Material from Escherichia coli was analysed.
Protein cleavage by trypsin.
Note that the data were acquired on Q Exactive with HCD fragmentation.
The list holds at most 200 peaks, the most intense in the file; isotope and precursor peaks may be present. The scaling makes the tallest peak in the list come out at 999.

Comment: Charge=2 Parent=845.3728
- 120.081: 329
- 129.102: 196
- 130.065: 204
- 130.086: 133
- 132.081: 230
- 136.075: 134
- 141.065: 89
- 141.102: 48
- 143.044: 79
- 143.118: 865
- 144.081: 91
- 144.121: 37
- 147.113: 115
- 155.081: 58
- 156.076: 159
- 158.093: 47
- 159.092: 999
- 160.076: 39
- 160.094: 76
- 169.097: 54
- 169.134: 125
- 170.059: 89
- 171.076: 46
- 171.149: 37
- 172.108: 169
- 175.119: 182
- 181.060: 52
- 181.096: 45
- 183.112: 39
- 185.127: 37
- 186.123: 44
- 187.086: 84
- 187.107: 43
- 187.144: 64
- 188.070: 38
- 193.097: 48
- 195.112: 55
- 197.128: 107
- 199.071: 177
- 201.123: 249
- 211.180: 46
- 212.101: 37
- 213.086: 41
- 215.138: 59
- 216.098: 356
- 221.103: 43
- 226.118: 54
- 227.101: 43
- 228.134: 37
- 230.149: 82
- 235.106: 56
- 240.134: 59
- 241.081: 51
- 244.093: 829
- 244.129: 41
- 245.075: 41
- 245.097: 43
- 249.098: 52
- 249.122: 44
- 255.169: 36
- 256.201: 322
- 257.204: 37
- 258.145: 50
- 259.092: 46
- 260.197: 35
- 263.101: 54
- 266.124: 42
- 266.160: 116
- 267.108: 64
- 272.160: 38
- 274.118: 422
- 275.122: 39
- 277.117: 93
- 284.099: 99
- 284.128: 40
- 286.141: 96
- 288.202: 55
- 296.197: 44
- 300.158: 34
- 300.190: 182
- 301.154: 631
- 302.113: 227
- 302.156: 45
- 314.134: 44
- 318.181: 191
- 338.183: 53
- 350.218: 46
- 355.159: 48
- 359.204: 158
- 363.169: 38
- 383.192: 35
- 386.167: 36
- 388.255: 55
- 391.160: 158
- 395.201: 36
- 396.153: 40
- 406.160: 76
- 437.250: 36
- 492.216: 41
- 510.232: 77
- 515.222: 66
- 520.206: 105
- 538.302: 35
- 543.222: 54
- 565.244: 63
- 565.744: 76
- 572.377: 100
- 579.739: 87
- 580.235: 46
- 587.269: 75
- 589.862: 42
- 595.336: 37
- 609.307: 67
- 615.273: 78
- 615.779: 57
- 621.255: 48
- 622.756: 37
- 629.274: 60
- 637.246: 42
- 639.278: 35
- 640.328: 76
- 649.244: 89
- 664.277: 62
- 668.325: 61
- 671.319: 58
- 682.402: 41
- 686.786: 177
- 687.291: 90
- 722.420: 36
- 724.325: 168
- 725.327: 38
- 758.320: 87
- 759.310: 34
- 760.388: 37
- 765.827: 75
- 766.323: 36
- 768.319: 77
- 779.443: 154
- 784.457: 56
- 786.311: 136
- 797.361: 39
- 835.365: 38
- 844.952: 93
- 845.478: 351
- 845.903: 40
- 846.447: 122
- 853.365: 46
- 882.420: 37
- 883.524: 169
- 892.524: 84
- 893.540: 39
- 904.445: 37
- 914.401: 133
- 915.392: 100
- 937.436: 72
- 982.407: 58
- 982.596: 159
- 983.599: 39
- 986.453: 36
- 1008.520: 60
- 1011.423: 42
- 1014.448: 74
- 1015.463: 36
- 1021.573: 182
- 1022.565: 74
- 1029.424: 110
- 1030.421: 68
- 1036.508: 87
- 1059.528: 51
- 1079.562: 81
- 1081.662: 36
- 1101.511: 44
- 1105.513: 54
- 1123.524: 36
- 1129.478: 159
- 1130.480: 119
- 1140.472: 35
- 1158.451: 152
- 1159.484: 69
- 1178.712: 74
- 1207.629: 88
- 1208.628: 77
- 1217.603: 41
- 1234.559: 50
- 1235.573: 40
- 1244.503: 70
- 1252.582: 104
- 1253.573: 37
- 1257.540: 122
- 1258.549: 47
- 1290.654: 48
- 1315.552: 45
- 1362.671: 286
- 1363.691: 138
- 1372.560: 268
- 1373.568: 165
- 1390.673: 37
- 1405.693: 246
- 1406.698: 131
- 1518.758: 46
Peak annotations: 318.181 y2 +WL | 904.445 y7 | 244.093 b2 +[Carbamidomethyl]-AD | 391.160 b3 +F | 520.206 b4 +E | 649.244 b5 +E | 786.311 b6 +H | 914.401 b7 +K | 1029.424 b8 +D | 515.222 b8++ | 579.739 b9++ +E | 1257.540 b10 +V | 629.274 b10++ | 1372.560 b11 +D | 686.786 b11++ | 1011.423 b8-H2O | 1140.472 b9-H2O | 216.098 a2 | 363.169 a3 | 621.255 a5 | 395.201 int(EHK) | 396.153 int(EEH) | 406.160 int(FEE) | 510.232 int(EHKD) | 543.222 int(FEEH) | 120.081 Imm-F | 159.092 Imm-W | 160.094 Imm-W iso1 | 245.097 b2 iso1 | 687.291 b11++ iso1 | 1030.421 b8 iso1 | 1258.549 b10 iso1 | 1373.568 b11 iso1
Top hit: [Carbamidomethyl]-ADFEEHKDEVDWL, more likely than not, 70%
Neutral mass: 1688.731 Da